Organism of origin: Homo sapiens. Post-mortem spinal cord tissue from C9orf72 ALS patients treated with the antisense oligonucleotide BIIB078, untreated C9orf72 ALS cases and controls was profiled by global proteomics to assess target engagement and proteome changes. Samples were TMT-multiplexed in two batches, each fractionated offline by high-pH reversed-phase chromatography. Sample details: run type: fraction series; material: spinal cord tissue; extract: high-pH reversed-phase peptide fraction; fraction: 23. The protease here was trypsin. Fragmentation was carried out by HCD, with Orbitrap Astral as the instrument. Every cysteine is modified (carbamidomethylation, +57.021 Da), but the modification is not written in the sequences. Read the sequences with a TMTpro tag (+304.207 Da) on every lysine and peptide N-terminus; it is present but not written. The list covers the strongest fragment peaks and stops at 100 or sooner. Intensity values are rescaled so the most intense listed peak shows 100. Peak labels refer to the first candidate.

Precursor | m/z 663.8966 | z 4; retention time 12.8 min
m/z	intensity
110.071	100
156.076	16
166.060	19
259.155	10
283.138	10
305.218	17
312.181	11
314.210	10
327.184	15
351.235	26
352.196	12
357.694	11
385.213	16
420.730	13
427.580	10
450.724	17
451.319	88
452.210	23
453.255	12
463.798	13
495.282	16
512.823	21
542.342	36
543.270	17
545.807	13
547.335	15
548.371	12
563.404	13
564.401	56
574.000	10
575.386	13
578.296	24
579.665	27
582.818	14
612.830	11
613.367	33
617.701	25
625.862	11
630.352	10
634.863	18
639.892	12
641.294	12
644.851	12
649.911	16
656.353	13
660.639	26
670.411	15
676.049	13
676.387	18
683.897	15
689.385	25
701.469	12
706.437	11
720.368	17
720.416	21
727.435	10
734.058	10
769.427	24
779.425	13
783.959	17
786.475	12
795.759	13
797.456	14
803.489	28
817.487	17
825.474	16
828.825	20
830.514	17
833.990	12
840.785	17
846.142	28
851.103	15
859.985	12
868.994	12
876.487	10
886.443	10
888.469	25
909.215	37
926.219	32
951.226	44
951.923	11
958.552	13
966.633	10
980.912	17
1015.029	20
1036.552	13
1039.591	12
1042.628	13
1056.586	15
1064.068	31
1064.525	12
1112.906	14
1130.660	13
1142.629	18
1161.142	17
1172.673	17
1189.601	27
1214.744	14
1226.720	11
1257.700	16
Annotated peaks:
* 110.071 = immonium H
* 451.319 = y1
* 564.401 = y2
* 803.489 = b4
* 579.665 = y13 3+
* 351.235 = y3 2+
* 512.823 = y6-H2O 2+
* 634.863 = b8 2+
* 830.514 = y4
* 797.456 = b12-NH3 2+
* 1214.744 = y8
* 575.386 = b2
* 701.469 = y3
* 1039.591 = y16 2+
* 859.985 = y13-H2O 2+
* 868.994 = y13 2+
* 352.196 = LHT internal
* 786.475 = b4-NH3
* 625.862 = b8-H2O 2+
Proposed peptides:
#1 R(cit)LIDLHTNVATAVLEHIK [good, 85%]
#2 something else [speculative, 15%]
PTMs: citrullination on R1
Monoisotopic mass: 2651.5620 Da
Mass error: -1.8 ppm
Explained intensity: 27%
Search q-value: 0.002
Observed mass: 2651.557 Da